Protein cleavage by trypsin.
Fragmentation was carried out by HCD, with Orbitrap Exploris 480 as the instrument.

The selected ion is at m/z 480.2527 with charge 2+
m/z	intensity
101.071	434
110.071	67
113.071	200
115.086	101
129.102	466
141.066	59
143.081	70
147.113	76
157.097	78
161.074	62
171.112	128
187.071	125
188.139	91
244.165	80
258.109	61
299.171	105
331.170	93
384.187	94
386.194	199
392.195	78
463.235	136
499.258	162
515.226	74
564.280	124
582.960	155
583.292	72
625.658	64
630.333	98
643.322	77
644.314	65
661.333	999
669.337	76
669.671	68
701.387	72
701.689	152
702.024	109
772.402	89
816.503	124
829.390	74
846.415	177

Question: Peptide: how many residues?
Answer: 9 residues long.

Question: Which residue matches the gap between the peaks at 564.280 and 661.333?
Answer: Observed 97.053, residue mass 97.053, matched to proline (P).

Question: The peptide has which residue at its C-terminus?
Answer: That is lysine (K).

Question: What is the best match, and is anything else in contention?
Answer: LGQPTANMK, 99%

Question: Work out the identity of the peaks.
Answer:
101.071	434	immonium Q
110.071	67	unassigned
113.071	200	unassigned
115.086	101	unassigned
129.102	466	y1-H2O
141.066	59	unassigned
143.081	70	unassigned
147.113	76	y1
157.097	78	unassigned
161.074	62	unassigned
171.112	128	b2
187.071	125	unassigned
188.139	91	unassigned
244.165	80	unassigned
258.109	61	unassigned
299.171	105	b3
331.170	93	y6++
384.187	94	int GQPT
386.194	199	y7-H2O++
392.195	78	y3
463.235	136	y4
499.258	162	unassigned
515.226	74	int PTANM
564.280	124	y5
582.960	155	unassigned
583.292	72	unassigned
625.658	64	unassigned
630.333	98	unassigned
643.322	77	y6-H2O
644.314	65	unassigned
661.333	999	y6
669.337	76	unassigned
669.671	68	unassigned
701.387	72	unassigned
701.689	152	unassigned
702.024	109	unassigned
772.402	89	unassigned
816.503	124	unassigned
829.390	74	y8-NH3
846.415	177	y8

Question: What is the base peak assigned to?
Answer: At m/z 661.333 the ion is y6, which denotes the last 6 residues (PTANMK), charge 1+.

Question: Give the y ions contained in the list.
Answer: y1, y3, y4, y5, y6 and y8.

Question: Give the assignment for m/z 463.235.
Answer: You are looking at y4 at m/z 463.235, which corresponds to the last 4 residues (ANMK), charge 1+.